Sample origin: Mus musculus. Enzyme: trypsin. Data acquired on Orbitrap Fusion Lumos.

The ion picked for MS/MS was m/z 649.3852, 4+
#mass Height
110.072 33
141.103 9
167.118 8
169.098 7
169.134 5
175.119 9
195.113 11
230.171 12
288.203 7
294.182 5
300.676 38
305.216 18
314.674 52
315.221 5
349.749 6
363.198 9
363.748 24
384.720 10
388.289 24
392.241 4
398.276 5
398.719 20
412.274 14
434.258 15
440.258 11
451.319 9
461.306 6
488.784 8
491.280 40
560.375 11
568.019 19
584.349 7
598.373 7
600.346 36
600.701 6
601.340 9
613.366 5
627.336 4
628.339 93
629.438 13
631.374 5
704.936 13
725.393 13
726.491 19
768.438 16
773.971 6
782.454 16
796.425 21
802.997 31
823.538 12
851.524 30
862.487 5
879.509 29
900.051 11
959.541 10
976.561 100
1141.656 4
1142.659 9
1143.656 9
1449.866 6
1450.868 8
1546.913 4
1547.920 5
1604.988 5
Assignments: 175.12 y1 +R | 288.20 y2 +I | 598.37 y5 +PVN | 782.45 y7 +PS | 879.51 y8 +P | 440.26 y8^2 | 976.56 y9 +P | 488.78 y9^2 | 704.94 y10^2 +K[+304.2071] | 1604.99 y12 +PV | 803.00 y12^2 | 851.52 y13^2 +P | 568.02 y13^3 | 900.05 y14^2 +P | 434.26 b1 +[+304.2071]-E | 491.28 b2 +G | 628.34 b3 +H | 314.67 b3^2 | 725.39 b4 +P | 363.20 b4^2 | 796.43 b5 +A | 398.72 b5^2 | 862.49 y8-NH3 | 959.54 y9-NH3 | 600.35 a3 | 768.44 a5 | 141.10 PA-CO internal | 167.12 PP-CO internal | 169.10 PA internal | 195.11 PP internal | 294.18 PPV internal | 726.49 PPVK[+304.2071] internal | 823.54 PPPVK[+304.2071] internal | 110.07 immonium H | 305.22 cleaved tag
Likeliest peptide: [+304.2071]-EGHPAPPPVK[+304.2071]PPPSPVNIR
Match confidence: confident, 99%
Chemical formula: C107[13C]14H194N28[15N]4O30 | Monoisotopic mass: 2593.4990 Da | Explained intensity: 73% | Taxon: Mus musculus | Neutral mass: 2593.512 Da | Order not shown by the fragments: P8-V9, P13-S14, P15-N17